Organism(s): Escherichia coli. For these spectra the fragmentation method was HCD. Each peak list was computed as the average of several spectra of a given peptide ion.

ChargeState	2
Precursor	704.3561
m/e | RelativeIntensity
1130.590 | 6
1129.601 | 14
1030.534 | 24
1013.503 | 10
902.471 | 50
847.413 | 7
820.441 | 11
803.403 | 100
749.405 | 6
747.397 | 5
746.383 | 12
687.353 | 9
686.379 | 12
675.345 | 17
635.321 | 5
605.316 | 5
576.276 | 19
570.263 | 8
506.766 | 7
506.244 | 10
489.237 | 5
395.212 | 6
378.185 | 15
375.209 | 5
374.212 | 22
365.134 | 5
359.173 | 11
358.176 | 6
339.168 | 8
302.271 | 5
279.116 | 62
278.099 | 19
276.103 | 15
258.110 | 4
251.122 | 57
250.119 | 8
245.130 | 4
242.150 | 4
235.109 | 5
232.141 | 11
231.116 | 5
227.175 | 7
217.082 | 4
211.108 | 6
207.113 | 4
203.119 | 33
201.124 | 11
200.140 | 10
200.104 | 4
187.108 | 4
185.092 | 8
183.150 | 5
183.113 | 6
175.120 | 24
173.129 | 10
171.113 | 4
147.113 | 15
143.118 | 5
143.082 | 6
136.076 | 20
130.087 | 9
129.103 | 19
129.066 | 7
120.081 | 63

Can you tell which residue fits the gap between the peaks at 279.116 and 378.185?
Subtraction gives 99.069, which matches the residue mass of valine (V) (99.068).

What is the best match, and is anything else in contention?
FMVQVGAVSDQAR 99%

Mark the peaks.
120.081 = F immonium | 129.066 = int. GA | 143.118 = int. AV-CO | 171.113 = int. AV | 175.120 = y1 | 187.108 = int. VS | 200.104 = int. QA | 203.119 = int. MV-CO | 231.116 = int. MV | 251.122 = a2 | 279.116 = b2 | 359.173 = int. MVQ | 374.212 = y3 | 375.209 = y3 isotope | 378.185 = b3 | 489.237 = y4 | 506.244 = b4 | 506.766 = y10-H2O++ | 576.276 = y5 | 605.316 = b5 | 675.345 = y6 | 746.383 = y7 | 747.397 = y7 isotope | 803.403 = y8 | 902.471 = y9 | 1013.503 = y10-NH3 | 1030.534 = y10 | 1129.601 = y11 | 1130.590 = y11 isotope

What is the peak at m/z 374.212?
The peak at m/z 374.212 is the ion y3, which here means the last 3 residues (QAR), charge 1+.

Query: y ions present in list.
y1, y3, y4, y5, y6, y7, y8, y9, y10 and y11.

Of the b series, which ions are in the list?
b2, b3, b4 and b5.

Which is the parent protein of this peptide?
Endolytic peptidoglycan transglycosylase RlpA (rlpA, P10100), residues 291 to 303.